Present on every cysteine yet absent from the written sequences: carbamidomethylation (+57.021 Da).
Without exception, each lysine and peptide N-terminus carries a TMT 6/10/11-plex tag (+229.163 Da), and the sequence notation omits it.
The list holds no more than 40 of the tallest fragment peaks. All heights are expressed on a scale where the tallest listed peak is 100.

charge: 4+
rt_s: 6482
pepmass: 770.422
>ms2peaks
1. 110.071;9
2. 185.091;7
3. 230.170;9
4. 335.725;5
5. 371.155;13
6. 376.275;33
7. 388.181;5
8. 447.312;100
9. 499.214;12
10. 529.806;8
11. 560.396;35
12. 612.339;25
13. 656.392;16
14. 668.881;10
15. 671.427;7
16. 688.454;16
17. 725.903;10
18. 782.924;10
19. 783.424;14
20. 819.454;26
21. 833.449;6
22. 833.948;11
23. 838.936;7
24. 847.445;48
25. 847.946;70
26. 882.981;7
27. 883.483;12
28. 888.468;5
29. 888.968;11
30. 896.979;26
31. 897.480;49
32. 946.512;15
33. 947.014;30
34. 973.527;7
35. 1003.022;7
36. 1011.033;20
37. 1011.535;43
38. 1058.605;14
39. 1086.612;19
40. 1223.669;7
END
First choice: VQAQYPGIHINNEVVEPSGEQIAK (0.99)
Chemical formula: C131[13C]8H222N34[15N]2O42 | Explained intensity: 93% | Cleavages seen: 16 of 23 | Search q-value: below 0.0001 | From protein: Histamine N-methyltransferase (HNMT, A0ABI7YUR2) | Order not fixed by the main ion series: V1-Q4, P6-G7, P17-E20
Fragment assignments:
  110.071 immonium H
  185.091 PS internal
  230.170 cleaved tag
  371.155 EPSG internal
  376.275 y1
  447.312 y2
  499.214 PSGEQ internal
  529.806 y8^2
  560.396 y3
  612.339 b9^2
  656.392 b4
  668.881 b10^2
  671.427 y4-NH3
  688.454 y4
  725.903 b11^2
  782.924 b12^2
  783.424 b12^2 13C
  819.454 b5
  838.936 b13-NH3^2
  847.445 b13^2
  847.946 b13^2 13C
  888.468 b14-NH3^2
  888.968 b14-NH3^2 13C
  896.979 b14^2
  897.480 b14^2 13C
  946.512 b15^2
  947.014 b15^2 13C
  973.527 b7
  1011.033 b16^2
  1011.535 b16^2 13C
  1058.605 y8
  1086.612 b8
  1223.669 b9

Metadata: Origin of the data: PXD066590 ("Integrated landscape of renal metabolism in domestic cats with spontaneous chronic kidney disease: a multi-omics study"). The sample derives from Felis catus. The sample: material: kidney cortex. Cleaved with trypsin. Tandem mass spectra were obtained on Orbitrap Fusion Lumos.